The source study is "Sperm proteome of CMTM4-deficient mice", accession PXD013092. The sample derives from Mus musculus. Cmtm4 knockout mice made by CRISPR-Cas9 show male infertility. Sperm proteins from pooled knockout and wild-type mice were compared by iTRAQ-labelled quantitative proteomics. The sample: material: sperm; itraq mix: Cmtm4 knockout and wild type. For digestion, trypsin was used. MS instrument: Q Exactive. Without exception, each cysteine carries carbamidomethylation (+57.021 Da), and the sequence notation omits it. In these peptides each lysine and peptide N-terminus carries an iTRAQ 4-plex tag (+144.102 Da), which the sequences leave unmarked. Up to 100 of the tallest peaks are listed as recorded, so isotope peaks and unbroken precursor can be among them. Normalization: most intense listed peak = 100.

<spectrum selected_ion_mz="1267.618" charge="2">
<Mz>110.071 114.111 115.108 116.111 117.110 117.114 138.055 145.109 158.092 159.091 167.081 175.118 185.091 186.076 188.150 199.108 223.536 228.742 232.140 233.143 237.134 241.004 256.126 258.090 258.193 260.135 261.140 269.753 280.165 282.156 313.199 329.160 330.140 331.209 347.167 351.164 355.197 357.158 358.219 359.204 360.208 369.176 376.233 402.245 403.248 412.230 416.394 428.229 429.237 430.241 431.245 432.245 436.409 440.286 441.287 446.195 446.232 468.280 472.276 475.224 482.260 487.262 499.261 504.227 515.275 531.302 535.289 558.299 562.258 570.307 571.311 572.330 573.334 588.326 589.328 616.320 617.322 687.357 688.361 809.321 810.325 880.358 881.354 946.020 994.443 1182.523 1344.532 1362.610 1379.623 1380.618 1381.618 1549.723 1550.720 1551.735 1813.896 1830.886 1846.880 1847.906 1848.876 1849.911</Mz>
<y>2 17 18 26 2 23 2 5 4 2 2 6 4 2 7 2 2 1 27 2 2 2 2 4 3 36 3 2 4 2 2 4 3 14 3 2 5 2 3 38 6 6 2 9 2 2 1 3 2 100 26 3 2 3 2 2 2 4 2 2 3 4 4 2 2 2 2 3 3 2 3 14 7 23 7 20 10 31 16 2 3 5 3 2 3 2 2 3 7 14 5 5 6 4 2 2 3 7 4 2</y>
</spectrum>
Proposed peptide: DVAWAPSIGLPTSTIASCSQDGR via the M+1 peak - 55%
Neutral mass: 2533.221 Da (M+1 peak)
Assigned peaks:
* 175.118 = y1
* 232.140 = y2
* 347.167 = y3
* 475.224 = y4
* 562.258 = y5
* 809.321 = y7
* 880.358 = y8
* 1379.623 = y13
* 1549.723 = y15
* 1846.880 = y18
* 260.135 = b1
* 359.204 = b2
* 430.241 = b3
* 616.320 = b4
* 687.357 = b5
* 158.092 = y1-NH3
* 329.160 = y3-H2O
* 330.140 = y3-NH3
* 412.230 = b3-H2O
* 331.209 = a2
* 402.245 = a3
* 588.326 = a4
* 167.081 = internal PS-H2O
* 185.091 = internal PS
* 199.108 = internal PT
* 355.197 = internal PSIG
* 428.229 = internal VAWA
* 468.280 = internal PSIGL
* 571.311 = internal PTSTIA
* 159.091 = imm(W)
* 145.109 = intact tag
* 114.111 = tag reporter
* 115.108 = tag reporter
* 116.111 = tag reporter
* 117.110 = tag reporter
* 117.114 = tag reporter
* 233.143 = y2 iso1
* 261.140 = b1 iso1
* 360.208 = b2 iso1
* 403.248 = a3 iso1
* 431.245 = b3 iso1
* 432.245 = b3 iso2
* 589.328 = a4 iso1
* 617.322 = b4 iso1
* 688.361 = b5 iso1
* 810.325 = y7 iso1
* 881.354 = y8 iso1
* 1380.618 = y13 iso1
* 1381.618 = y13 iso2
* 1550.720 = y15 iso1
* 1551.735 = y15 iso2